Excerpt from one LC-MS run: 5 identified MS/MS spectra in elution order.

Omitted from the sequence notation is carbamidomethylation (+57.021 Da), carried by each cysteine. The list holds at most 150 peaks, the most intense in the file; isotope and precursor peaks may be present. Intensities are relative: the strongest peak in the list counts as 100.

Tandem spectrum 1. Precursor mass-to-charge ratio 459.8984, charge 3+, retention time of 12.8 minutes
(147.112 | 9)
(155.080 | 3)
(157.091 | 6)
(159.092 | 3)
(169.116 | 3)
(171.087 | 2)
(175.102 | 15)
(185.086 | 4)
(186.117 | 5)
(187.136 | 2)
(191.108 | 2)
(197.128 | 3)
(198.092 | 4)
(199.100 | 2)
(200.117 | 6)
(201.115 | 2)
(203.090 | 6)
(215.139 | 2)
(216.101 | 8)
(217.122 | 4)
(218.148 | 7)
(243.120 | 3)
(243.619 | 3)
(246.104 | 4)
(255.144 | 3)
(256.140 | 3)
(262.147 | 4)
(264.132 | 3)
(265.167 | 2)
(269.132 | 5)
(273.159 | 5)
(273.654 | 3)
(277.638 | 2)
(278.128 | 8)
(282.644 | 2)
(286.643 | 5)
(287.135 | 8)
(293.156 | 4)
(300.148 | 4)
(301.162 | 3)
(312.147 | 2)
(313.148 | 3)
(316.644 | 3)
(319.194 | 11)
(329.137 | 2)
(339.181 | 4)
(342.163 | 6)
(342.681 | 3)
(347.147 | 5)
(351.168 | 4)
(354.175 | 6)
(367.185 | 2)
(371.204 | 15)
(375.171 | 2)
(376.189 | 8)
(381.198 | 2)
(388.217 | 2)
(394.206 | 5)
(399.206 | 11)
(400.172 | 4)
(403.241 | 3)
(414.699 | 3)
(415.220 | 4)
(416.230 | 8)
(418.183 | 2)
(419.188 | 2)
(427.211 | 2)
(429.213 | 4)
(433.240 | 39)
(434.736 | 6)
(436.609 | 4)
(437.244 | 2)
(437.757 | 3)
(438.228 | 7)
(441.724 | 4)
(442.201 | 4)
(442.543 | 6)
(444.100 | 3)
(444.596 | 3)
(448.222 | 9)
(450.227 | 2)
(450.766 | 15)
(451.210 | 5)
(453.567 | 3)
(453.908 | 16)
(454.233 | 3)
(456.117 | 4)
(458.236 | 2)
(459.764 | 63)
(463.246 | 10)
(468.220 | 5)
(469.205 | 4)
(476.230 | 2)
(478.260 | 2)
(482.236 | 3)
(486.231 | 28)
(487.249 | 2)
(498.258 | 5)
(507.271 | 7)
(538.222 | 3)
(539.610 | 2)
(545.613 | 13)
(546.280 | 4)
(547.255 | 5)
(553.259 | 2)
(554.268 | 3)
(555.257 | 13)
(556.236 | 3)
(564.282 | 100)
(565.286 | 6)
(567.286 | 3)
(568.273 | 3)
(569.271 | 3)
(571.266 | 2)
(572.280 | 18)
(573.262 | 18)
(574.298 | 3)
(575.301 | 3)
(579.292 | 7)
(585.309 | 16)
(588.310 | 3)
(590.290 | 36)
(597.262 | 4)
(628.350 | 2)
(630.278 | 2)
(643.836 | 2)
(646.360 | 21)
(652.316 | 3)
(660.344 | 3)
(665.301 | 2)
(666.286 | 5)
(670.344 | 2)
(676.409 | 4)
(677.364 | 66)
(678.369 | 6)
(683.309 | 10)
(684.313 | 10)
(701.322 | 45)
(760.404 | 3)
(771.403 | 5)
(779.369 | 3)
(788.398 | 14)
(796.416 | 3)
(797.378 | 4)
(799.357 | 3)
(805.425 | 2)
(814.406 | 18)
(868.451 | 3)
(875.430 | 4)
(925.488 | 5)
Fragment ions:
- y1 +K, 147.112
- y2 +A, 218.148
- y3 +T, 319.194
- y4 +N, 433.240
- y4++, 217.122
- y5 +M, 564.282
- y5++, 282.644
- y6 +L, 677.364
- y7 +Q, 805.425
- b4, 371.204
- b5 +D, 486.231
- b5++, 243.619
- b6 +S, 573.262
- b6++, 287.135
- b7 +Q, 701.322
- b7++, 351.168
- b8 +L, 814.406
- y5-NH3, 547.255
- y6-NH3, 660.344
- y7-NH3, 788.398
- y7-H2O++, 394.206
- y8-NH3, 875.430
- b4-NH3, 354.175
- b5-H2O, 468.220
- b5-NH3, 469.205
- b6-H2O, 555.257
- b6-NH3, 556.236
- b6-H2O++, 278.128
- b7-H2O, 683.309
- b7-H2O++, 342.163
- b8-NH3, 797.378
- a5, 458.236
- y5 iso1, 565.286
- y6 iso1, 678.369
Likeliest peptide: KGNADSQLMNTAK
Probability correct: 99%
Matched intensity: 44%
Bond coverage: 9 of 12
Source protein: ADP/ATP translocase (TGME49_249900, A0A125YLS6)
Stretches of unproven order: K1-A4

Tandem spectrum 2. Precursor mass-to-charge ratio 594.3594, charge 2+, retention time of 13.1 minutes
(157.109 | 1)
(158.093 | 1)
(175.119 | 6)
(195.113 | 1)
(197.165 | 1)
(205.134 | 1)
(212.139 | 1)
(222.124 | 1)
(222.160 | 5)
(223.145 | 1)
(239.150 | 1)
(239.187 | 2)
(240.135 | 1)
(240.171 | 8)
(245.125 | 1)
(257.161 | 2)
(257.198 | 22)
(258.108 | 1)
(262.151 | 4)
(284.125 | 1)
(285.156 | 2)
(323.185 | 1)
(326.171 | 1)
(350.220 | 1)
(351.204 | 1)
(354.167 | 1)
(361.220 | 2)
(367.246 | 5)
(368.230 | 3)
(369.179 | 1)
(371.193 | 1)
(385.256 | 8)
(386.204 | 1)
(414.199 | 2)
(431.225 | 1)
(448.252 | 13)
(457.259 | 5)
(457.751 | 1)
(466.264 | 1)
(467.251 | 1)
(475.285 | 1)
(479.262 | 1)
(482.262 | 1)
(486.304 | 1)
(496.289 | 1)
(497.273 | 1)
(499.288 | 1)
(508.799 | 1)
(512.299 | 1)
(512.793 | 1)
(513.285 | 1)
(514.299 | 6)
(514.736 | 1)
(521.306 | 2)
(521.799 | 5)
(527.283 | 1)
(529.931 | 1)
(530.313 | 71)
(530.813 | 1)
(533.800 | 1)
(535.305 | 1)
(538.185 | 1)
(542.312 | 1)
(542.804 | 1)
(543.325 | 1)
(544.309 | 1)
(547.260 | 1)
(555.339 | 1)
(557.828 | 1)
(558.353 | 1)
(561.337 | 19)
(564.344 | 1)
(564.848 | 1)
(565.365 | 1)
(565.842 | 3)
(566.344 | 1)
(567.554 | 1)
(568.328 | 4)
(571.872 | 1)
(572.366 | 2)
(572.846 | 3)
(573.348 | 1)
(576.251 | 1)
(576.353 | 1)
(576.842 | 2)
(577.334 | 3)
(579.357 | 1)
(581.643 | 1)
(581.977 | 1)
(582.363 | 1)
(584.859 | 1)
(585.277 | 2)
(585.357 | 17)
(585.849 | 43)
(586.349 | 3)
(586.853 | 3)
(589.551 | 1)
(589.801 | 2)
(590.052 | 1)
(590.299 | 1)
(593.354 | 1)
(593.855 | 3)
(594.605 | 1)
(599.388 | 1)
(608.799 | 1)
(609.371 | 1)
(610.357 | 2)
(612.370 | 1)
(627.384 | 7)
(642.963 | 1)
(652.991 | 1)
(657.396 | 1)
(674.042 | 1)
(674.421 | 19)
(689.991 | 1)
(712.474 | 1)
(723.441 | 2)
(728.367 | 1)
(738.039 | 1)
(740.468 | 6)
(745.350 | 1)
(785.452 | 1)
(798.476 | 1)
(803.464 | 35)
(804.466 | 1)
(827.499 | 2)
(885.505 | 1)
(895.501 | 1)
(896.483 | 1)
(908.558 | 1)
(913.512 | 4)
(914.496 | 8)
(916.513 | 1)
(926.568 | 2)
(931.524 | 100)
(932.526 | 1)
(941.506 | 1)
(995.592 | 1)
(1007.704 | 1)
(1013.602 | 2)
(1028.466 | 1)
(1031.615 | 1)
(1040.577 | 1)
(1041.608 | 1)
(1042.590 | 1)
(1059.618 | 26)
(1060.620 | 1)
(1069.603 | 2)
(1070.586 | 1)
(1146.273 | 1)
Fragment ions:
- y1 +R, 175.119
- y2 +S, 262.151
- y3 +V, 361.220
- y4 +S, 448.252
- y5 +L, 561.337
- y6 +L, 674.421
- y7 +E, 803.464
- y8 +Q, 931.524
- y8++, 466.264
- y9 +K, 1059.618
- y9++, 530.313
- b2 +KK, 257.198
- b3 +Q, 385.256
- b4 +E, 514.299
- b5 +L, 627.384
- b6 +L, 740.468
- b7 +S, 827.499
- b8 +V, 926.568
- b9 +S, 1013.602
- y1-H2O, 157.109
- y1-NH3, 158.093
- y2-NH3, 245.125
- y4-NH3, 431.225
- y5-H2O, 543.325
- y5-NH3, 544.309
- y6-NH3, 657.396
- y7-H2O, 785.452
- y8-H2O, 913.512
- y8-NH3, 914.496
- y8-H2O++, 457.259
- y8-NH3++, 457.751
- y9-H2O, 1041.608
- y9-NH3, 1042.590
- y9-H2O++, 521.306
- y9-NH3++, 521.799
- b2-H2O, 239.187
- b2-NH3, 240.171
- b3-H2O, 367.246
- b3-NH3, 368.230
- b4-H2O, 496.289
- b4-NH3, 497.273
- b5-H2O, 609.371
- b5-NH3, 610.357
- b6-NH3, 723.441
- b8-H2O, 908.558
- b9-H2O, 995.592
- a4, 486.304
- a5, 599.388
- a6, 712.474
- prec-H2O++, 585.357
- prec-NH3++, 585.849
- internal KQ, 257.161
- internal QE, 258.108
- internal QEL, 371.193
- internal KQE, 386.204
- internal KQEL, 499.288
- y9++ iso1, 530.813
- prec-NH3++ iso1, 586.349
- prec-NH3++ iso2, 586.853
- y7 iso1, 804.466
- y8 iso1, 932.526
- y9 iso1, 1060.620
Likeliest peptide: KKQELLSVSR
Probability correct: 99%
Matched intensity: 85%
Bond coverage: 9 of 9
Source protein: Acetyl-CoA carboxylase ACC1 (ACC1, S8FE00)
Stretches of unproven order: none

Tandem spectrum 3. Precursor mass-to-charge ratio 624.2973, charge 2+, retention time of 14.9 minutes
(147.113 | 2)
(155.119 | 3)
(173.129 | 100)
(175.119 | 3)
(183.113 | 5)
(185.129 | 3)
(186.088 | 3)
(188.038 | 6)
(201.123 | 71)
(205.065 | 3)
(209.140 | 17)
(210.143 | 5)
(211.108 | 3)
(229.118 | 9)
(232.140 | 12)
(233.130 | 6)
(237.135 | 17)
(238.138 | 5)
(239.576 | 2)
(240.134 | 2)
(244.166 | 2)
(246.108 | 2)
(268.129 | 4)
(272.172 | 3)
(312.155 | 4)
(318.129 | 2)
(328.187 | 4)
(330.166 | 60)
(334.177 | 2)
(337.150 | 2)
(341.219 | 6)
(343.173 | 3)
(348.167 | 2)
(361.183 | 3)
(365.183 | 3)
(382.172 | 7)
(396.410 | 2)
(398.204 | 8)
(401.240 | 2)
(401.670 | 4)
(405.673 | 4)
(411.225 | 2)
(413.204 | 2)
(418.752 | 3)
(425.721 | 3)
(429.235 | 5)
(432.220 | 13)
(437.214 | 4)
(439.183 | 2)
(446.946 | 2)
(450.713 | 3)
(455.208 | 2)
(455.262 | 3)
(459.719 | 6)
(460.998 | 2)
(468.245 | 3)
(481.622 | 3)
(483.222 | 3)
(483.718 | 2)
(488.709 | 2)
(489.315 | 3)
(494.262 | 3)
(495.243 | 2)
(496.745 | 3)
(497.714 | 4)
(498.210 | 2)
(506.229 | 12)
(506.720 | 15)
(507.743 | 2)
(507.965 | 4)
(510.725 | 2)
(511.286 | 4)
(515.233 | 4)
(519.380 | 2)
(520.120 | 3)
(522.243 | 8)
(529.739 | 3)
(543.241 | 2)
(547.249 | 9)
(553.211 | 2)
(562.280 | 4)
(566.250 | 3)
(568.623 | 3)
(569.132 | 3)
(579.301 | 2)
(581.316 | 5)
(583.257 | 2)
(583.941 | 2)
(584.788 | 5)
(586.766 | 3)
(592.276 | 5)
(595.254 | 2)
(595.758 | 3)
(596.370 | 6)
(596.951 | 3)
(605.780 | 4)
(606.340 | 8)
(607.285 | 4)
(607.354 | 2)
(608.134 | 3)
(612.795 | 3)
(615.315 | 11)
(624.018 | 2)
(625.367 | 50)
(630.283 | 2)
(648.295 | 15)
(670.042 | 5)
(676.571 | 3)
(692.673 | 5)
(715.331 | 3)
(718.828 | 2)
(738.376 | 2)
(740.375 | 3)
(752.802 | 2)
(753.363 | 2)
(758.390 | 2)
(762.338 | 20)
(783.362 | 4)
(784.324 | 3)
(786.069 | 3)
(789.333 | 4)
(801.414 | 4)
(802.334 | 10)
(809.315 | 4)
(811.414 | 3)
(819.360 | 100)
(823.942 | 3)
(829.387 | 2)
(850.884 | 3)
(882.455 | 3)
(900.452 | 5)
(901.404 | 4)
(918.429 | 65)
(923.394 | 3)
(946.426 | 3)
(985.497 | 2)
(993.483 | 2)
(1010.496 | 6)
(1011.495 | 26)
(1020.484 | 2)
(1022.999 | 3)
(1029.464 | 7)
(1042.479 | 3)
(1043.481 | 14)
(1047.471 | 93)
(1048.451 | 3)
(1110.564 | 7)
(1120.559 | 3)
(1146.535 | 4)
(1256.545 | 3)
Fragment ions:
- y1 +R, 175.119
- y2 +G, 232.140
- y3 +E, 361.183
- y4 +A, 432.220
- y5 +D, 547.249
- y6 +T, 648.295
- y7 +N, 762.338
- y8 +G, 819.360
- y9 +V, 918.429
- y9++, 459.719
- y10 +E, 1047.471
- y11 +V, 1146.535
- b2 +TV, 201.123
- b3 +E, 330.166
- b4 +V, 429.235
- y3-H2O, 343.173
- y6-H2O, 630.283
- y8-NH3, 802.334
- y8-NH3++, 401.670
- y9-NH3, 901.404
- y9-H2O++, 450.713
- y10-H2O, 1029.464
- y10-H2O++, 515.233
- b2-H2O, 183.113
- b3-H2O, 312.155
- b4-H2O, 411.225
- b5-H2O, 468.245
- a2, 173.129
- a4, 401.240
- internal VE-H2O, 211.108
- internal VE, 229.118
- internal VEV, 328.187
Likeliest peptide: TVEVGNTDAEGR
Probability correct: 99%
Matched intensity: 55%
Bond coverage: 11 of 11
Source protein: Leucyl aminopeptidase LAP (LAP, S8GHV2)
Stretches of unproven order: none

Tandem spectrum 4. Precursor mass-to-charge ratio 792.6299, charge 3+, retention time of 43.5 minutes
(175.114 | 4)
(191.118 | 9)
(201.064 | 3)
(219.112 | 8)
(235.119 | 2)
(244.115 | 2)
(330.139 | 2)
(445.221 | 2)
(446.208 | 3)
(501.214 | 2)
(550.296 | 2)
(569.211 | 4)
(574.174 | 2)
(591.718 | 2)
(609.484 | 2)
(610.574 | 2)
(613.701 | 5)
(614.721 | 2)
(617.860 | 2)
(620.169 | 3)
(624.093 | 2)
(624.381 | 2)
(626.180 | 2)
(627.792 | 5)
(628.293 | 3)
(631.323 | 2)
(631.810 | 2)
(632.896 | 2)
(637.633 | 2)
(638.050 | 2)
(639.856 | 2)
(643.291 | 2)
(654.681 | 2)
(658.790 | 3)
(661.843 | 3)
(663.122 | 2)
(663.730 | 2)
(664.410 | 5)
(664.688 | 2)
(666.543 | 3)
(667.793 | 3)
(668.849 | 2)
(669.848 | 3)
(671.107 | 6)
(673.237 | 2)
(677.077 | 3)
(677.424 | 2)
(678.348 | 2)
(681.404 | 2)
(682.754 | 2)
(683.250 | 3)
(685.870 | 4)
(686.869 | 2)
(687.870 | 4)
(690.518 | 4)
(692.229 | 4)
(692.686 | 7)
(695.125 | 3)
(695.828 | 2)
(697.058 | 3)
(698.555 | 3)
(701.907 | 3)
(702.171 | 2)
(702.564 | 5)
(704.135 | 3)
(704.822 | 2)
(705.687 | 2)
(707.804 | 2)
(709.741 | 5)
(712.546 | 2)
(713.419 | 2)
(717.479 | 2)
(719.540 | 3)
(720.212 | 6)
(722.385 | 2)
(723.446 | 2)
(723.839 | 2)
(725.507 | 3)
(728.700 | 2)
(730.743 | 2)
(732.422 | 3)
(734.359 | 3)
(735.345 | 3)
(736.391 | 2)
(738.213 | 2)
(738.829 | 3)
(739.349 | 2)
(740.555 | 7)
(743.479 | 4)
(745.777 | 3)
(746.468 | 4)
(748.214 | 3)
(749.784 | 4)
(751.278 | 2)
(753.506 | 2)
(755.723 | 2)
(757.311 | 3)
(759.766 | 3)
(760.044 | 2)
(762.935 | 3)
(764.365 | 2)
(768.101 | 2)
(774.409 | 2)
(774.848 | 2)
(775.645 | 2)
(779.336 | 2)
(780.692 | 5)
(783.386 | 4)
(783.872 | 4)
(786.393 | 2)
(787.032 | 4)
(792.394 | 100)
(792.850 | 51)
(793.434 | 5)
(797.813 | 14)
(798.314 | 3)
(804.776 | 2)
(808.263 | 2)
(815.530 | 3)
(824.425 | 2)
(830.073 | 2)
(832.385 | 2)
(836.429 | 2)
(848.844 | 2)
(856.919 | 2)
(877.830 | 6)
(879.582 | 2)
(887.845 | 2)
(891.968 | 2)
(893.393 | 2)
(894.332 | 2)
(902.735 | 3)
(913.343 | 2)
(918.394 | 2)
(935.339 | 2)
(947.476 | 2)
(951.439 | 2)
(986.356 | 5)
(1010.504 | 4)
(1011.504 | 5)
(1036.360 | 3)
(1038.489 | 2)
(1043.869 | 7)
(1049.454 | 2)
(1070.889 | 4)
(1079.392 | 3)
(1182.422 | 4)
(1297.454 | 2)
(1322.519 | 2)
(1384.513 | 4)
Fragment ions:
- y6, 894.332
- y9 +GAC, 1182.422
- y9++, 591.718
- y10 +D, 1297.454
- y13++ +PLS, 797.813
- y14++ +C, 877.830
- y16++ +GC, 986.356
- y18++ +AD, 1079.392
- b2 +AF, 219.112
- b13, 1322.519
- b18++, 1043.869
- y7-H2O, 1036.360
- a2, 191.118
- y13++ iso1, 798.314
Likeliest peptide: AFADGCCPLSDGACCFCHDR
Probability correct: 90%
Matched intensity: 12%
Bond coverage: 9 of 19
Source protein: C3H1-type domain-containing protein (TGME49_212220, A0A125YVV8)
Stretches of unproven order: A1-F2, A3-D4, G5-C6, P8-S10, G12-A13, C15-H18, D19-R20

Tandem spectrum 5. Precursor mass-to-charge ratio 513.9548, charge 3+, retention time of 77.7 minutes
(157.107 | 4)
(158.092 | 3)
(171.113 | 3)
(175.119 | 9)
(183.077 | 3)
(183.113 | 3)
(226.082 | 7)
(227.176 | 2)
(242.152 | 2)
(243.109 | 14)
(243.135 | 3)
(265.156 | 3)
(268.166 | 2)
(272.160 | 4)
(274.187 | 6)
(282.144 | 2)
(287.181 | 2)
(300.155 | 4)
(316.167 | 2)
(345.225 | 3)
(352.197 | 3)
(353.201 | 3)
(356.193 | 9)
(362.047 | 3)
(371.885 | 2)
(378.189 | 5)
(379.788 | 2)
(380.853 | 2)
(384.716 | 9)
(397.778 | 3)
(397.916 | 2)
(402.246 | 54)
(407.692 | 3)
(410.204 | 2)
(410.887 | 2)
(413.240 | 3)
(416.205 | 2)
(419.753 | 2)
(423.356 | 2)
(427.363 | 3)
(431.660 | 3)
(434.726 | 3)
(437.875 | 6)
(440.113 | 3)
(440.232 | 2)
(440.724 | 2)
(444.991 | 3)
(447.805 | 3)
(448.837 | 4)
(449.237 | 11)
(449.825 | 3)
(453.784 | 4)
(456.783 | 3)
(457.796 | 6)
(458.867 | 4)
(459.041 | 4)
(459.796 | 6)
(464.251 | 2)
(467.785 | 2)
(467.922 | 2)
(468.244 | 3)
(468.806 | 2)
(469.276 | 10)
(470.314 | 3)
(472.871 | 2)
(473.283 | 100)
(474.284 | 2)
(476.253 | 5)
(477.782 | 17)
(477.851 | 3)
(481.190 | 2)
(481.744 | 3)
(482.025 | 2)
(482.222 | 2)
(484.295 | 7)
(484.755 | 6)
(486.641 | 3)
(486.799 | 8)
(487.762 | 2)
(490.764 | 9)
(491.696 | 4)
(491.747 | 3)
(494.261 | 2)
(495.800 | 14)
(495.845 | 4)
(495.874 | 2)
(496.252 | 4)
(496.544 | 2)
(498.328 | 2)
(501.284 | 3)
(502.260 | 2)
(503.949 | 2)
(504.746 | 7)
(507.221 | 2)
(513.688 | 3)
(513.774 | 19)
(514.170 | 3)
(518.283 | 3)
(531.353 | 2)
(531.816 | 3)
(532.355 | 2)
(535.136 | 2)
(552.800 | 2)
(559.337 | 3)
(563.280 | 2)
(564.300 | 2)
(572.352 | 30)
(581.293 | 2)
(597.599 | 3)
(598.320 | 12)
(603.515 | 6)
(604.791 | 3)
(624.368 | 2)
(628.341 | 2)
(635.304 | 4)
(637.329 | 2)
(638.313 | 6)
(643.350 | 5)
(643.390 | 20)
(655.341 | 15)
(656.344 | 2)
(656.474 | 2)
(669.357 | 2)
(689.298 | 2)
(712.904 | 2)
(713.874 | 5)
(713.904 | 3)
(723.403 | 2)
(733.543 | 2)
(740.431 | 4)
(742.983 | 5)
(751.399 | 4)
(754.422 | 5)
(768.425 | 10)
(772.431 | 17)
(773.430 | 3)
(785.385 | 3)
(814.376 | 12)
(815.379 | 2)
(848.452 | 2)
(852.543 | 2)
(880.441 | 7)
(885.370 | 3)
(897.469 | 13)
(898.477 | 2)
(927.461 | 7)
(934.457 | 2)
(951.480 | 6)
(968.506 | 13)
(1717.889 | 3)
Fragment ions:
- y1 +R, 175.119
- y2 +V, 274.187
- y3 +A, 345.225
- y4 +G, 402.246
- y5 +A, 473.283
- y6 +V, 572.352
- y7 +A, 643.390
- y8 +E, 772.431
- b2 +NQ, 243.109
- b3 +L, 356.193
- b4 +L, 469.276
- b5 +E, 598.320
- b6 +G, 655.341
- b7 +I, 768.425
- b8 +E, 897.469
- b9 +A, 968.506
- y1-H2O, 157.107
- y1-NH3, 158.092
- y8-H2O, 754.422
- b2-NH3, 226.082
- b5-NH3, 581.293
- b6-H2O, 637.329
- b6-NH3, 638.313
- b7-NH3, 751.399
- b8-NH3, 880.441
- b9-NH3, 951.480
- a7, 740.431
- internal GI, 171.113
- internal LL, 227.176
- internal QL, 242.152
- internal LE, 243.135
- internal LEG-H2O, 282.144
- internal LEG, 300.155
- internal LLEG, 413.240
- y5 iso1, 474.284
- b6 iso1, 656.344
- y8 iso1, 773.430
- b8 iso1, 898.477
Likeliest peptide: NQLLEGIEAVAGAVR
Probability correct: 99%
Matched intensity: 50%
Bond coverage: 13 of 14
Source protein: Chaperonin cpn60, putative (TGME49_240600, A0A125YM67)
Stretches of unproven order: N1-Q2

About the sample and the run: Derived from Toxoplasma gondii ME49. The digestion used trypsin.